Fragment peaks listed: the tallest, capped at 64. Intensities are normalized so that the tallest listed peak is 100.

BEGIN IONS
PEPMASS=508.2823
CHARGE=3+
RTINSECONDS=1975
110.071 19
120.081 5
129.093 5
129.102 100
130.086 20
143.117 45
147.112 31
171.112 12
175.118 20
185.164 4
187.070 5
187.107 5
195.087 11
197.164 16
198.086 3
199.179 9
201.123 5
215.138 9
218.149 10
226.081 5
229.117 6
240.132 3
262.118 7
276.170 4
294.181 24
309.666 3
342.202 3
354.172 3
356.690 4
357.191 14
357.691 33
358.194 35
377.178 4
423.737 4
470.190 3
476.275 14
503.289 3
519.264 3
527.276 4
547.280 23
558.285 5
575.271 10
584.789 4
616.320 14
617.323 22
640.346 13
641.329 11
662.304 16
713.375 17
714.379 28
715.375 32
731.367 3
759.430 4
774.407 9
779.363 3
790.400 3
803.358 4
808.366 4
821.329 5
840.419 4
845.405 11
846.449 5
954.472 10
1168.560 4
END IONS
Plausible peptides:
  KIIDVNAEHNNKK | high
Modified residues: none
Chemical formula: C65H111N21O21
Mass error: -0.8 ppm
Cleavages seen: 8 of 12
Protein match: Uncharacterized protein YGR130C (YGR130C, P53278)
Taxon: Saccharomyces cerevisiae
Precursor neutral mass: 1521.825 Da
Order taken from the database: K1-I2, A7-E8, N10-K12
What each peak is: 110.071 Imm-H, 129.102 y1-H2O, 130.086 y1-NH3, 147.112 y1, 342.202 b6²⁺, 503.289 y4, 527.276 y9²⁺, 584.789 y10²⁺, 640.346 y5, 641.329 y11²⁺, 840.419 y7, 954.472 y8, 1168.560 y10

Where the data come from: Source organism: Saccharomyces cerevisiae. Sample details: material: whole cell lysate, affinity pulldown eluate; medium: YPD; time: mid-exponential phase. Cleavage enzyme: trypsin. Measurements were performed with Q Exactive as the instrument.